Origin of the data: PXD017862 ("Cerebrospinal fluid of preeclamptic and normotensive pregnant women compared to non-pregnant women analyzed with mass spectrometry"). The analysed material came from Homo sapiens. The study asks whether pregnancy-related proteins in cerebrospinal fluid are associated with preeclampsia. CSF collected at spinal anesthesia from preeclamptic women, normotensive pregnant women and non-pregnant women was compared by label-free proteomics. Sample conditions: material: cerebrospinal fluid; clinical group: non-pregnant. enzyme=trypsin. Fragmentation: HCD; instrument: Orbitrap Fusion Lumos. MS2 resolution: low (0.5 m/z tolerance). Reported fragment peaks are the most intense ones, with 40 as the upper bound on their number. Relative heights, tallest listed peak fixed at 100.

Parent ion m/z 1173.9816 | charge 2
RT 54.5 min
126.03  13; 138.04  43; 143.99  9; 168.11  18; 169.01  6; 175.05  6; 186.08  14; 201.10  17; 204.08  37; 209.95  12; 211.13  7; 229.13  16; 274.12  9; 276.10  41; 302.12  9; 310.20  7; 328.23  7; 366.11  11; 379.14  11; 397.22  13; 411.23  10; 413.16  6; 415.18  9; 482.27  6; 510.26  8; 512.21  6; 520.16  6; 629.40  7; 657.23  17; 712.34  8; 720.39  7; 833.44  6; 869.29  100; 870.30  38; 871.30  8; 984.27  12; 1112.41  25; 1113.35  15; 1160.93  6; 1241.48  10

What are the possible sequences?
1) EVVSLTEACCAEGADPDCYDTR	very strong

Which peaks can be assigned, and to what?
175.05 y1, 201.10 a2, 229.13 b2, 276.10 y2, 310.20 b3-H2O, 328.23 b3, 397.22 b4-H2O, 415.18 b4, 510.26 b5-H2O, 629.40 b6, 657.23 y5, 869.29 y7, 870.30 y7+i, 984.27 y8, 1112.41 y10, 1113.35 y10+i, 1241.48 y11

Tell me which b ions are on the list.
b2, b3, b4 and b6.

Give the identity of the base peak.
Identity of m/z 869.29: y7 - the last 7 residues (PDCYDTR), charge 1+.

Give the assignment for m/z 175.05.
The ion y1 gives the peak at m/z 175.05; it corresponds to the last residue (R), charge 1+.

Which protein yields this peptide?
Vitamin D-binding protein (GC, P02774), residues 66 to 87.